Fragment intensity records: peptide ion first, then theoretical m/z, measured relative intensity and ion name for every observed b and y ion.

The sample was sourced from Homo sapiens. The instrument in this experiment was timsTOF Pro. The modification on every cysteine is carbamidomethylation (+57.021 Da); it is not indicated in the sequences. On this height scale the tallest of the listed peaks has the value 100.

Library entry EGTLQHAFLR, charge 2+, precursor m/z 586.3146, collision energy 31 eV
288.119:32 "b3"
288.203:56 "y2"
435.271:51 "y3"
506.309:100 "y4"
529.262:33 "b5"
643.367:75 "y5"
666.321:64 "b6"
737.358:30 "b7"
771.426:45 "y6"
884.426:33 "b8"
884.510:33 "y7"
1042.579:45 "y9"

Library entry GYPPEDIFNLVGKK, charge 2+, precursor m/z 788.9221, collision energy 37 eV
332.229:100 "y3"
415.198:58 "b4"
431.298:13 "y4"
544.382:61 "y5"
658.425:14 "y6"
805.493:51 "y7"
1033.604:78 "y9"
1162.647:77 "y10"
1259.699:44 "y11"
1356.752:12 "y12"
1430.731:27 "b13"

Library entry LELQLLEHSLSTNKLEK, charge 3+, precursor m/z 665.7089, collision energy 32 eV
243.134:30 "b2"
356.218:50 "b3"
484.277:63 "b4"
532.293:47 "b9(2+)"
578.820:40 "y10(2+)"
597.361:49 "b5"
631.377:54 "y5"
643.341:47 "y11(2+)"
699.883:100 "y12(2+)"
732.425:24 "y6"
756.425:24 "y13(2+)"
819.457:20 "y7"
820.454:56 "y14(2+)"
876.996:39 "y15(2+)"
925.007:54 "b16(2+)"
932.541:11 "y8"
941.518:44 "y16(2+)"
1019.573:31 "y9"
1063.578:10 "b9"
1156.632:42 "y10"
1285.675:24 "y11"
1364.742:41 "b12"
1398.759:11 "y12"

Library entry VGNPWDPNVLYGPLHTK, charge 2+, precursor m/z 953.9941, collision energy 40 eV
368.193:7 "b4"
385.219:13 "y3"
554.272:24 "b5"
595.356:15 "y5"
652.378:12 "y6"
669.299:100 "b6"
766.352:16 "b7"
815.441:6 "y7"
928.525:31 "y8"
979.463:18 "b9"
1092.547:15 "b10"
1238.689:48 "y11"
1255.611:25 "b11"
1312.632:15 "b12"
1353.716:31 "y12"
1539.795:8 "y13"

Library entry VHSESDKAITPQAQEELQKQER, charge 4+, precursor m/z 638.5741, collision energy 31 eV
237.135:77 "b2"
304.162:64 "y2"
432.220:100 "y3"
465.754:74 "y7(2+)"
530.275:50 "y8(2+)"
540.241:62 "b5"
560.315:55 "y4"
583.296:29 "b11(2+)"
629.823:62 "y10(2+)"
647.325:30 "b12(2+)"
655.268:74 "b6"
688.374:59 "y5"
742.379:88 "y12(2+)"
783.363:38 "b7"
792.902:67 "y13(2+)"
801.458:14 "y6"
854.400:40 "b8"
930.500:49 "y7"
1059.543:24 "y8"
1060.535:49 "b19(2+)"
1258.639:11 "y10"

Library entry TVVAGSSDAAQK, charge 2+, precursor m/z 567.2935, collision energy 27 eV
201.123:67 "b2"
300.192:44 "b3"
346.208:63 "y3"
371.229:33 "b4"
417.246:53 "y4"
532.273:43 "y5"
619.305:44 "y6"
706.337:23 "y7"
763.358:100 "y8"
834.395:79 "y9"
933.464:79 "y10"

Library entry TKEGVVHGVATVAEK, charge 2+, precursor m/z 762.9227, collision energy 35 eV
359.193:81 "b3"
446.261:89 "y4"
515.282:76 "b5"
547.309:90 "y5"
614.351:56 "b6"
618.346:39 "y6"
751.410:48 "b7"
774.436:68 "y8"
808.431:15 "b8"
907.500:76 "b9"
911.495:76 "y9"
978.537:77 "b10"
1010.563:100 "y10"
1166.653:15 "y12"
1178.653:52 "b12"
1249.690:47 "b13"
1295.695:65 "y13"

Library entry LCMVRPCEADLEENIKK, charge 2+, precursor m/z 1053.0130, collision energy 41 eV
502.335:77 "y4"
660.332:17 "b5"
873.504:100 "y7"
1046.458:35 "b8"
1232.522:13 "b10"

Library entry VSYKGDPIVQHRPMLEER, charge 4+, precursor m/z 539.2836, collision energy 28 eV
304.162:38 "y2"
374.187:57 "b7(2+)"
387.694:100 "y6(2+)"
433.204:14 "y3"
465.745:30 "y7(2+)"
480.263:26 "b9(2+)"
534.274:92 "y8(2+)"
535.287:6 "b5"
598.304:79 "y9(2+)"
647.838:100 "y10(2+)"
650.314:42 "b6"
677.329:13 "y5"
747.367:40 "b7"
752.906:20 "y12(2+)"
774.381:7 "y6"
860.451:25 "b8"
861.461:6 "b15(2+)"
902.978:28 "y15(2+)"
959.520:14 "b9"

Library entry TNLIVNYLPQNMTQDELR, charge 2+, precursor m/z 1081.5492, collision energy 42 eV
329.182:40 "b3"
417.246:40 "y3"
442.266:84 "b4"
532.273:34 "y4"
541.334:7 "b5"
655.377:15 "b6"
660.331:28 "y5"
761.379:8 "y6"
818.441:37 "b7"
892.419:7 "y7"
931.525:63 "b8"
1006.462:7 "y8"
1231.574:100 "y10"
1270.679:15 "b11"
1344.658:8 "y11"
1502.767:31 "b13"
1507.721:16 "y12"
1621.764:25 "y13"

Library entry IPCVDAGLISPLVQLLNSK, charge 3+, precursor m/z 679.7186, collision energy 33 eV
461.272:84 "y4"
506.313:71 "y9(2+)"
549.830:61 "y10(2+)"
702.414:54 "y6"
713.329:49 "b7"
801.483:43 "y7"
826.413:46 "b8"
914.567:31 "y8"
1011.620:100 "y9"
1098.652:30 "y10"
1236.666:27 "b12"

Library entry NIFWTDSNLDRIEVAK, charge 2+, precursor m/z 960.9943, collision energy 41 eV
218.150:78 "y2"
317.218:73 "y3"
375.203:22 "b3"
446.261:75 "y4"
559.345:88 "y5"
561.282:90 "b4"
662.330:39 "b5"
715.446:100 "y6"
1057.600:41 "y9"
1144.632:71 "y10"
1206.543:67 "b10"
1360.707:88 "y12"
1475.728:41 "b12"
1604.770:55 "b13"